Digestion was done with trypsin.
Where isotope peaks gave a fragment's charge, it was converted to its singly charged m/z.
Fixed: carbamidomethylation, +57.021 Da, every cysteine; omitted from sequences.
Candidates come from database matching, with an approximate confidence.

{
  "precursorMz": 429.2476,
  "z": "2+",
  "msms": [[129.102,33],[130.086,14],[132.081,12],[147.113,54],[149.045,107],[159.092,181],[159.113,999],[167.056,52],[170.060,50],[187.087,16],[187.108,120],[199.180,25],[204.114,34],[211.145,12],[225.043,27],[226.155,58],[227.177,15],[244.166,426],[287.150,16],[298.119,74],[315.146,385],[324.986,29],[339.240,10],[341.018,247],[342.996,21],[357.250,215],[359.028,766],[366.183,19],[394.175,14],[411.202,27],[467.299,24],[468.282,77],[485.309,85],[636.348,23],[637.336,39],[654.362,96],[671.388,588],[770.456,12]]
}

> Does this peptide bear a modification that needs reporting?
No, nothing to report.

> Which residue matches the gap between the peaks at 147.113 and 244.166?
A gap of 97.053 fits proline (P), residue mass 97.053.

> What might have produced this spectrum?
- SVWQLPK - 0.99

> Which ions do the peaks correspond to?
y1-H2O 129.102 | y1-NH3 130.086 | y1 147.113 | Imm-W 159.092 | a2 159.113 | b2 187.108 | int(LP) 211.145 | y2-H2O 226.155 | y2 244.166 | int(WQ-CO) 287.150 | int(WQ) 315.146 | y3-H2O 339.240 | y3 357.250 | y4-H2O 467.299 | y4-NH3 468.282 | y4 485.309 | y5-NH3 654.362 | y5 671.388 | y6 770.456